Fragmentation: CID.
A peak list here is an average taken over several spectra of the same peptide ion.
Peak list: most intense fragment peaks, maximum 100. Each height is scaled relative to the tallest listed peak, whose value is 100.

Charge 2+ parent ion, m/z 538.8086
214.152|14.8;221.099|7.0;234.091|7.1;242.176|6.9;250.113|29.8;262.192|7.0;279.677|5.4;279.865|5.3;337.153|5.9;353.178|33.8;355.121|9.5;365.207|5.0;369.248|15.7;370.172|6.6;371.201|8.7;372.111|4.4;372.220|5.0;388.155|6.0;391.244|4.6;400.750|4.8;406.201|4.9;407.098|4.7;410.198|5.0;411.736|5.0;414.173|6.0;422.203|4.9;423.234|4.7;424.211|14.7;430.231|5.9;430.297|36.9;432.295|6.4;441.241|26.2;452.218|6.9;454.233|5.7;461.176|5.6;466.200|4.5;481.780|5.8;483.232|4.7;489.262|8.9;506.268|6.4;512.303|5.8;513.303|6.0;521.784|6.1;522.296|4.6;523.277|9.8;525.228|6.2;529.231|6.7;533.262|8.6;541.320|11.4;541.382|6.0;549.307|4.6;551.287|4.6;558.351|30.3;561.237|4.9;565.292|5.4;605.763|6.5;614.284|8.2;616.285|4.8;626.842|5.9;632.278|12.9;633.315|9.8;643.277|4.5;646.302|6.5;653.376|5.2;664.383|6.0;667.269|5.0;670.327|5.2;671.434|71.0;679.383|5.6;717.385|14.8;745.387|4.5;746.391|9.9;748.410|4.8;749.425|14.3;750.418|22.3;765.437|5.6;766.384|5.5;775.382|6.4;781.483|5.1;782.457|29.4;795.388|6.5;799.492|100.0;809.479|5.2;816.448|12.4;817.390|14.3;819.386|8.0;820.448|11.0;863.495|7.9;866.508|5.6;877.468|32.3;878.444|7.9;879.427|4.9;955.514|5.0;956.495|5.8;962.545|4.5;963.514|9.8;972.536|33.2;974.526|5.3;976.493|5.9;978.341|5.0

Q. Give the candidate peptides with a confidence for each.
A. NYQIQAVLK
Estimated probability: 99%

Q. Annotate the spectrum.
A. 250.113 (a_2+), 279.677 (y_5++), 388.155 (b_3-H2O+), 430.297 (y_4+), 441.241 (int. QIQA), 481.780 (y_8++), 533.262 (int. YQIQ), 541.320 (y_5-NH3+), 558.351 (y_5+), 671.434 (y_6+), 782.457 (y_7-NH3+), 799.492 (y_7+), 817.390 (b_7+), 962.545 (y_8+)